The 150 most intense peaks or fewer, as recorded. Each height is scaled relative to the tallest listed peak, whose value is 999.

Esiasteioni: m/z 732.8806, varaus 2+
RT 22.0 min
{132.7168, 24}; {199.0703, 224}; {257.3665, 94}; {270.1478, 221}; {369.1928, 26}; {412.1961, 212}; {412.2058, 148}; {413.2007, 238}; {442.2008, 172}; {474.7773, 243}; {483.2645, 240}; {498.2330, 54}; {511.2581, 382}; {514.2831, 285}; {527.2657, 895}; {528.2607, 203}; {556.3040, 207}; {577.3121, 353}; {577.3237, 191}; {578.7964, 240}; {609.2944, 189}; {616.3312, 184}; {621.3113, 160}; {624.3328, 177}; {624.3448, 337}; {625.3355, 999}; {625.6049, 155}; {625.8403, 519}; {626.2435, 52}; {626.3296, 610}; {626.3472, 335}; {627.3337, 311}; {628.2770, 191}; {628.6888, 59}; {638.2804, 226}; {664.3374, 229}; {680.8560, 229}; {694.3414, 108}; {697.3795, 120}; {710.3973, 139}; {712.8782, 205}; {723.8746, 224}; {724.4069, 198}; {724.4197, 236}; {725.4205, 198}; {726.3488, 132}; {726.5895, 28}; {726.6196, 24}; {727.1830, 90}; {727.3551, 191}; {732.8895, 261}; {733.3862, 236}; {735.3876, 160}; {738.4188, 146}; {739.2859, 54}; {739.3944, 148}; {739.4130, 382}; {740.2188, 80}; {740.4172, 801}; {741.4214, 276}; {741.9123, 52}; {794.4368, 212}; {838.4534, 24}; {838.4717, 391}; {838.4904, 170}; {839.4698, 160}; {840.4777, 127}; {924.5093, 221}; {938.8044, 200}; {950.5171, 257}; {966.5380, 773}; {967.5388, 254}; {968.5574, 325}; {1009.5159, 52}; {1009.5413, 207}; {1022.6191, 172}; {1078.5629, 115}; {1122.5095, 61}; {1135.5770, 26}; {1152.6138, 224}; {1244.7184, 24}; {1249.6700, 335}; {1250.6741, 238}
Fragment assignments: {"625.34": "y11++", "527.27": "y5", "966.54": "y9", "626.33": "y6", "625.84": "y11++ M+1", "511.26": "int. PWQV", "739.41": "y7", "624.34": "int. PWQVL", "626.35": "y11++ M+2", "1249.67": "y11", "627.33": "y6 M+1", "967.54": "y9 M+1", "1250.67": "y11 M+1", "680.86": "y12-NH3++", "199.07": "b2-NH3", "723.87": "precursor-H2O++", "1152.61": "y10", "412.20": "int. QPW", "1009.54": "b9", "609.29": "y6-NH3", "616.33": "y11-H2O++", "838.49": "y8", "726.35": "b6", "1078.56": "b10-H2O", "369.19": "y3", "1135.58": "y10-NH3"}
Candidate: SQPWQVLVASHGR, 0.99
PTMs: none
Calculated monoisotopic mass: 1463.7633 Da
Share of listed intensity explained: 46%
Bonds covered: 9 of 12
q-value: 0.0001
Peptide ends: one end was not made by the enzyme
Residues whose order the peaks leave open: S1-Q2, H11-R13

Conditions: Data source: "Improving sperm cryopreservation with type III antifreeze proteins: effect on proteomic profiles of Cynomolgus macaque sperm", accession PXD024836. The sample: organism: Macaca fascicularis; material: sperm. The peptides come from proteins digested with trypsin. MS used: timsTOF Pro.